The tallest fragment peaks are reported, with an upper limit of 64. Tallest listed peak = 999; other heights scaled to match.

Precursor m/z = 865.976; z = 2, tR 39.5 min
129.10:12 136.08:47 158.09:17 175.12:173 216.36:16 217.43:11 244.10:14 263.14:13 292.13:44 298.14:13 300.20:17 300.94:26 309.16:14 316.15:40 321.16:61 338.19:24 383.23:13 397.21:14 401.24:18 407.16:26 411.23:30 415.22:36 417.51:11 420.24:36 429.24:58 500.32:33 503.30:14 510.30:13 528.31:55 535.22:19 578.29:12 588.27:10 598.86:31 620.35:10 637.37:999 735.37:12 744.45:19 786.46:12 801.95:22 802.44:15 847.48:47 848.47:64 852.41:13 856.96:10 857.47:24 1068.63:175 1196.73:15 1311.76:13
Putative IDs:
- GAYQDKPQVQITNLR, probability 99%
Formula: C75H123N23O24
Theoretical neutral mass: 1729.9111 Da
Bonds covered: 8 of 14
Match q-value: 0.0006
Order not fixed by the main ion series: G1-A2, P7-V9, Q10-I11, T12-L14
Fragment matches:
y(9)	1068.63
y(1)	175.12
immonium Y	136.08
b(3)	292.13
y(10)(2+)	598.86
int(YQD)	407.16
prec-NH3(2+)	857.47
y(13)(2+)	801.95
b(5)	535.22
y(6)	744.45
y(1)-NH3	158.09
y(10)	1196.73
y(4)	503.30
y(11)	1311.76
prec-H2O(2+)	856.96

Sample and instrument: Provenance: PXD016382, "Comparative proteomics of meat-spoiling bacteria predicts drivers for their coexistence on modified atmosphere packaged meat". Experimental condition: material: bacterial cells; medium: meat simulation medium; time: exponential growth phase. The protein sample was treated with trypsin for digestion. Acquisition: HCD on Q Exactive HF-X.